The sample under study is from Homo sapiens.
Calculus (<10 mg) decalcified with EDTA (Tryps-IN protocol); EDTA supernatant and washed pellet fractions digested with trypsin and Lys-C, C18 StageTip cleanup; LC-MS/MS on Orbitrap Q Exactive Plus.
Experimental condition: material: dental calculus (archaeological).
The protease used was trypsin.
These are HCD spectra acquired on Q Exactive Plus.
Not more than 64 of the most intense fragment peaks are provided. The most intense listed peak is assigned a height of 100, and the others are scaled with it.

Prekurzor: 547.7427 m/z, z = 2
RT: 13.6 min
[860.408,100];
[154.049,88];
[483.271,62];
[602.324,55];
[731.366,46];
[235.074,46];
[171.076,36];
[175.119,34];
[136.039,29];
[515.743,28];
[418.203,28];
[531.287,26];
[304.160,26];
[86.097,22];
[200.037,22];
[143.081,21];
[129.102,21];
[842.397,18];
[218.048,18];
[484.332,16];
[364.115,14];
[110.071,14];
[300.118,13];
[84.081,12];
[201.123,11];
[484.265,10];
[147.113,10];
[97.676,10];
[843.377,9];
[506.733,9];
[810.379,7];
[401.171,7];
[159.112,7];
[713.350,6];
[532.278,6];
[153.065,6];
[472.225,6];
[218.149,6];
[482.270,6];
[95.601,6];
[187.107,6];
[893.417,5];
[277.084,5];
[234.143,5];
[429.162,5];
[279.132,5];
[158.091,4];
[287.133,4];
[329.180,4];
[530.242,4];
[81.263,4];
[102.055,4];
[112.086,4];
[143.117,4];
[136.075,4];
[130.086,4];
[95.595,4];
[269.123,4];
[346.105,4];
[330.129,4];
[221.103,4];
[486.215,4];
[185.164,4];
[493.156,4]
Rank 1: SM[Oxidation]EEAINER, probability 99%
Calculated mass: 1093.4710 Da
Precursor mass error: -0.1 ppm
Matched intensity: 54%
Bond coverage: 7 of 8
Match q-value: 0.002
Source protein: Resistin (RETN, Q9HD89)
Location: 23-31
Organism: Homo sapiens
Measured neutral mass: 1093.471 Da
Order not fixed by the main ion series: S1-M2
Marked peaks:
175.119	y1
304.160	y2
418.203	y3
531.287	y4
602.324	y5
731.366	y6
860.408	y7
235.074	b2
364.115	b3
493.156	b4
158.091	y1-NH3
287.133	y2-NH3
713.350	y6-H2O
842.397	y7-H2O
843.377	y7-NH3
171.076	b2-CH4SO
300.118	b3-CH4SO
346.105	b3-H2O
429.162	b4-CH4SO
515.743	p-CH4SO++
277.084	int. M[Oxidation]E
330.129	int. EEA
86.097	immonium L/I
102.055	immonium E
112.086	immonium R-NH3